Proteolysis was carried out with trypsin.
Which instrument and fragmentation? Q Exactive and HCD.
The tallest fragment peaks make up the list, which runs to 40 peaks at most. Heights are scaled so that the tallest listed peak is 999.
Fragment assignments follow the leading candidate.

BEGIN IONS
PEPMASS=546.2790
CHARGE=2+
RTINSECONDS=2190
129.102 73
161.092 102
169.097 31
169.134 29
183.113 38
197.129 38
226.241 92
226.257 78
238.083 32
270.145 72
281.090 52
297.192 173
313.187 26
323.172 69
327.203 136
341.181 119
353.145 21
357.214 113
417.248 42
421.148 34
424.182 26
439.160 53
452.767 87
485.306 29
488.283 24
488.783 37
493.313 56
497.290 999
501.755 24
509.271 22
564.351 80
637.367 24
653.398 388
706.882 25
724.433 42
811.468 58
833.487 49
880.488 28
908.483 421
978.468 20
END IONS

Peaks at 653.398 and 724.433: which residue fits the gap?
For a gap of 71.035, the match is alanine (A), with residue mass 71.037.

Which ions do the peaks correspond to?
161.092: y2
357.214: y4
485.306: y5
653.398: y7
327.203: y7^2+
724.433: y8
811.468: y9
978.468: y10
281.090: b2
439.160: b4
501.755: b10^2+
880.488: y10-H3PO4
183.113: b2-H3PO4
270.145: b3-H3PO4
341.181: b4-H3PO4
421.148: b4-H2O
509.271: b6-H3PO4
637.367: b7-H3PO4
833.487: b9-H3PO4
417.248: b9-H3PO4^2+
452.767: b10-H3PO4^2+
497.290: precursor-H3PO4^2+
169.097: int AP
169.134: int PV-CO
197.129: int PV
297.192: int PAK
493.313: int PAKPV
564.351: int PAKPVA

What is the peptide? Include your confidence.
LS(ph)SAPAKPVAA
Assignment confidence: very strong, 99%

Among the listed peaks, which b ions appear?
b2, b4 and b10.

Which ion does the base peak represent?
The signal at m/z 497.290 corresponds to precursor-H3PO4^2+, namely the whole peptide after loss of phosphoric acid.